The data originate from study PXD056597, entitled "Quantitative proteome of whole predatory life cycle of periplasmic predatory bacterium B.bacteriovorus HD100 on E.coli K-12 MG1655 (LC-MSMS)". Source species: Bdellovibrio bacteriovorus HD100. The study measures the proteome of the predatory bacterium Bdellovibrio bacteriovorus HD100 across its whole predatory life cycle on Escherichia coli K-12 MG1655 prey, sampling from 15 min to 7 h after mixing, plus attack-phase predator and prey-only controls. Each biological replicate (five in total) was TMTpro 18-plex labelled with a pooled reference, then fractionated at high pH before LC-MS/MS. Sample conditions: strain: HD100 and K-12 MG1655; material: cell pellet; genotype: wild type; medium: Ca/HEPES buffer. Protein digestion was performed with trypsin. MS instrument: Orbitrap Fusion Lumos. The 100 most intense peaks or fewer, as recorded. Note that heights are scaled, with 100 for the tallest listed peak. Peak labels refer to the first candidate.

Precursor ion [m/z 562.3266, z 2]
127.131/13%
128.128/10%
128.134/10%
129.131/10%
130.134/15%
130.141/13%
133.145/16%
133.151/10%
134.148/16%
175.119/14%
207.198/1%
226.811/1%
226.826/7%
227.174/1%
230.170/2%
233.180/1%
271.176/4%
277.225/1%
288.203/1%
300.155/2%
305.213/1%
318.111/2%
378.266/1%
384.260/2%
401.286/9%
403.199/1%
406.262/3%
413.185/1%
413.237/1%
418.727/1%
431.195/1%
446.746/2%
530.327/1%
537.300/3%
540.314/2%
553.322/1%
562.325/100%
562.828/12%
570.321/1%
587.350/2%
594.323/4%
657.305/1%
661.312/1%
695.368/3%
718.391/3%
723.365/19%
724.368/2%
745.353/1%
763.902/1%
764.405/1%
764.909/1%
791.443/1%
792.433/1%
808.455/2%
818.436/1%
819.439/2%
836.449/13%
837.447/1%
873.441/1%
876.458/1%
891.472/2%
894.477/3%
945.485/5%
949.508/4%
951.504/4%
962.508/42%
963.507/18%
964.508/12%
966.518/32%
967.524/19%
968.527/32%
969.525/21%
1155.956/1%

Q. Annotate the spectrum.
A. 175.119 -> y1, 288.203 -> y2, 401.286 -> y3, 530.327 -> y4, 587.350 -> y5, 718.391 -> y6, 406.262 -> b1, 537.300 -> b2, 594.323 -> b3, 723.365 -> b4, 836.449 -> b5, 271.176 -> y2-NH3, 384.260 -> y3-NH3, 570.321 -> y5-NH3, 818.436 -> b5-H2O, 378.266 -> a1, 695.368 -> a4, 808.455 -> a5, 553.322 -> p-H2O²⁺, 562.325 -> p²⁺, 300.155 -> internal GEL, 318.111 -> internal MGE, 413.237 -> internal GELL, 431.195 -> internal MGEL, 305.213 -> intact tag, 127.131 -> reporter ion, 128.128 -> reporter ion, 128.134 -> reporter ion, 129.131 -> reporter ion, 130.134 -> reporter ion, 130.141 -> reporter ion, 133.145 -> reporter ion, 133.151 -> reporter ion, 134.148 -> reporter ion, 562.828 -> p²⁺ iso1, 724.368 -> b4 iso1, 837.447 -> b5 iso1

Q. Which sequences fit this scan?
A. (tmtpro)-TMGELLR (0.99)

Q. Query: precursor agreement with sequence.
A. Since the calculated m/z is 562.3269, the error works out to -0.5 ppm.

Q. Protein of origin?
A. Glucose-6-phosphate isomerase (pgi, Q6MPU9), residues 330 to 336.

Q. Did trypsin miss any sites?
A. None present.

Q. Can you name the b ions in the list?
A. b1, b2, b3, b4 and b5.